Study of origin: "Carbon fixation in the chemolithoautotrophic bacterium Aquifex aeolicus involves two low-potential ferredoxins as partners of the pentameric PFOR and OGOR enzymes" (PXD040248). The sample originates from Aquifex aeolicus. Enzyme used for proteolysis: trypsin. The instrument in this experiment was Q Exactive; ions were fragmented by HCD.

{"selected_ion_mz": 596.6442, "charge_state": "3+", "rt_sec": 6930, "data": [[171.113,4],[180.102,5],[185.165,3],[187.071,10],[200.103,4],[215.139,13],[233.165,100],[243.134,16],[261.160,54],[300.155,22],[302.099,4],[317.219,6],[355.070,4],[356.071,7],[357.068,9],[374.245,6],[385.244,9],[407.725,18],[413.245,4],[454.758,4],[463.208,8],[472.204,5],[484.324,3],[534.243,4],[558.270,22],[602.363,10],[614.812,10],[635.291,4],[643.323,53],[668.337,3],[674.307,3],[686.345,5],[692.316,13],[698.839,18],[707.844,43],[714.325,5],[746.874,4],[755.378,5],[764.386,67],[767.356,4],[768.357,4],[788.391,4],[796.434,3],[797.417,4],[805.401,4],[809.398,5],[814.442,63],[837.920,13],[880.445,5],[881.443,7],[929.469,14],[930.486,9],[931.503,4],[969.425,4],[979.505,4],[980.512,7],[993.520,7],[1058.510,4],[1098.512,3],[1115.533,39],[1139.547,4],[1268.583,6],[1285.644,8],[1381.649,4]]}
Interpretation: LFLEGIGEDPDREGLK
Match confidence: 99%
Alternatives: none close
Mods: none | Intensity explained: 77% | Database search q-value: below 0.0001 | Taxon: Aquifex aeolicus | Precursor neutral mass: 1786.911 Da
Peak annotations: y3 (317.219) | y5 (602.363) | y7 (814.442) | y7 2+ (407.725) | y8 (929.469) | y9 (1058.510) | y10 (1115.533) | y10 2+ (558.270) | y11 2+ (614.812) | y12 (1285.644) | y12 2+ (643.323) | y13 2+ (707.844) | y14 2+ (764.386) | y15 2+ (837.920) | b2 (261.160) | b3 (374.245) | y7-H2O (796.434) | y7-NH3 (797.417) | y10-NH3 (1098.512) | y13-H2O 2+ (698.839) | y14-H2O 2+ (755.378) | a2 (233.165) | int(GI) (171.113) | int(EG) (187.071) | int(LE-CO) (215.139) | int(LE) (243.134) | int(LEG) (300.155) | int(GED) (302.099) | int(PDREGL) (668.337)